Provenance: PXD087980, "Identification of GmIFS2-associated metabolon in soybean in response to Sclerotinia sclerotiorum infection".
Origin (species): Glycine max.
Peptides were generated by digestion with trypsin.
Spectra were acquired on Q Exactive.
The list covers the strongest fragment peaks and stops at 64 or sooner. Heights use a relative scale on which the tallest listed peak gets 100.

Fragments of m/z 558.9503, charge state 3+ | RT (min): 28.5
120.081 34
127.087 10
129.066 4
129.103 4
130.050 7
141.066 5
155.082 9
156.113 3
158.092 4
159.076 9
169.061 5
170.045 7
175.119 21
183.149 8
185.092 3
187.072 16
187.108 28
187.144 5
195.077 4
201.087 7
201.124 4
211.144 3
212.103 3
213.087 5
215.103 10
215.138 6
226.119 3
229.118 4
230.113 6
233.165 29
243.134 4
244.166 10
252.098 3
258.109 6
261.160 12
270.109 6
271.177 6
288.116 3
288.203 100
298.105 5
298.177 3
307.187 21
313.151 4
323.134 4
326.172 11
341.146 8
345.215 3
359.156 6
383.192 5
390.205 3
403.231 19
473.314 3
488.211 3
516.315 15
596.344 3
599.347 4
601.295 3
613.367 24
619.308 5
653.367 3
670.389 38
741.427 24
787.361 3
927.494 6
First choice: FLETGAEGEAGPLDLR
Certainty: high
Lower-ranked matches: none
Error: +1.8 ppm; Intensity explained: 79%; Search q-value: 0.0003; Precursor neutral mass: 1673.829 Da
Marked peaks: y1 175.12, y2 288.20, y3 403.23, y4 516.32, y5 613.37, y5^2 307.19, y6 670.39, y7 741.43, y9 927.49, b2 261.16, b3 390.21, b6 619.31, y1-17 158.09, y2-17 271.18, y5-17 596.34, y6-17 653.37, b6-18 601.30, b8-18 787.36, a2 233.17, int(GP-28) 127.09, int(GA) 129.07, int(TG-18) 141.07, int(GP) 155.08, int(TG) 159.08, int(EG-18) 169.06, int(PL-28) 183.15, int(EG) 187.07, int(AE) 201.09, int(LD-28) 201.12, int(PL) 211.14, int(TGA-18) 212.10, int(LE-28) 215.14, int(AGP) 226.12, int(LD) 229.12, int(TGA) 230.11, int(LE) 243.13, int(GAE) 258.11, int(PLD) 326.17, int(ETGA) 359.16, int(GPLD) 383.19, imm F 120.08